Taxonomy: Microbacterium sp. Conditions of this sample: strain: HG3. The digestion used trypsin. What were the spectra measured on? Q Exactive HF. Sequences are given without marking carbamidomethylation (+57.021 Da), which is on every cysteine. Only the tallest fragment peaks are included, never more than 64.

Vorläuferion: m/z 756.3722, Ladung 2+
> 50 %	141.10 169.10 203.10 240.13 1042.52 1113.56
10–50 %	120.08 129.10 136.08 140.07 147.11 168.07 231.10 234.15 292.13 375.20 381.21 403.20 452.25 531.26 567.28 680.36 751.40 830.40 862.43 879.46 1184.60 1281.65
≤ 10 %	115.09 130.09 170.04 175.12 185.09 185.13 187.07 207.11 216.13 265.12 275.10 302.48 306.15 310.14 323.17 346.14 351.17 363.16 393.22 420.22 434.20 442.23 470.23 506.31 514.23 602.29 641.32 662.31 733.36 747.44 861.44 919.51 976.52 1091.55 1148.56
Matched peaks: 147.11 is y1, 234.15 is y2, 381.21 is y3, 452.25 is y4, 567.28 is y5, 680.36 is y6, 751.40 is y7, 879.46 is y8, 1042.52 is y9, 1113.56 is y10, 1184.60 is y11, 1281.65 is y12, 641.32 is y12 2+, 231.10 is b2, 470.23 is b5, 129.10 is y1-H2O, 130.09 is y1-NH3, 216.13 is y2-H2O, 861.44 is y8-H2O, 862.43 is y8-NH3, 310.14 is b3-H2O, 203.10 is a2, 442.23 is a5, 141.10 is internal-PA-CO, 169.10 is internal-PA, 187.07 is internal-DA, 240.13 is internal-PAA, 292.13 is internal-YQ, 363.16 is internal-AYQ, 403.20 is internal-PAAY, 434.20 is internal-AAYQ, 531.26 is internal-PAAYQ, 602.29 is internal-PAAYQA, 120.08 is imm. F, 136.08 is imm. Y
Assignment: TEPAAYQALDAFSK - 0.99
Mods: none | Chemical formula: C68H102N16O23 | Mass error: -0.3 ppm | Share of listed intensity explained: 84% | Bonds covered: 12 of 13 | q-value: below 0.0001